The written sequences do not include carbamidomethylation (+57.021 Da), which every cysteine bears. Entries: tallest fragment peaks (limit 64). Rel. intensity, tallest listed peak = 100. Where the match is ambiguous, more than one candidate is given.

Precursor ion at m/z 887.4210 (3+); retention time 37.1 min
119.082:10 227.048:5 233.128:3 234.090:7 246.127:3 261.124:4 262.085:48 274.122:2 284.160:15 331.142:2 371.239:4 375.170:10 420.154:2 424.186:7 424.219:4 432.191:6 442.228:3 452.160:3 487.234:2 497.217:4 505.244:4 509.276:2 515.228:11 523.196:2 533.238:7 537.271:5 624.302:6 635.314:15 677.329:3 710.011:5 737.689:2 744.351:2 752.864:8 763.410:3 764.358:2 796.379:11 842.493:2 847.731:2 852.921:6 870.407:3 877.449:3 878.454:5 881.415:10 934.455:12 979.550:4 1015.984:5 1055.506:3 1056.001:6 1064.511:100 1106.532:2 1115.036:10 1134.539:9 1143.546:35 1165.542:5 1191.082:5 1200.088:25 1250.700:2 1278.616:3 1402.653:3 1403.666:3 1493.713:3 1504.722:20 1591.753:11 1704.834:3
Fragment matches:
234.090	a2
246.127	CI-CO internal
261.124	y4-NH3^2
262.085	b2
274.122	CI internal
331.142	CIG internal
375.170	b3
424.186	PYY internal
432.191	b4
505.244	a5
515.228	b5-H2O
533.238	b5
537.271	PYYL internal
624.302	PYYLS internal
635.314	y5
744.351	y12-NH3^2
752.864	y12^2
763.410	y6
796.379	y13^2
852.921	y14^2
877.449	y7
881.415	precursor-H2O^3
934.455	y15^2
1015.984	y16^2
1055.506	y17-H2O^2
1056.001	y17-NH3^2
1064.511	y17^2
1106.532	y18-NH3^2
1115.036	y18^2
1165.542	y9
1191.082	y20-H2O^2
1200.088	y20^2
1278.616	y10
1504.722	y12
1591.753	y13
1704.834	y14
Potential peptides:
- TCIGTPYYLSPEICQNKPYNNK, 0.99
Mods: only the fixed ones; Theoretical neutral mass: 2659.2411 Da; Explained intensity: 73%

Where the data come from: Conditions of this sample: run type: standard. MS/MS fragmentation: HCD. The peptides are synthetic standards.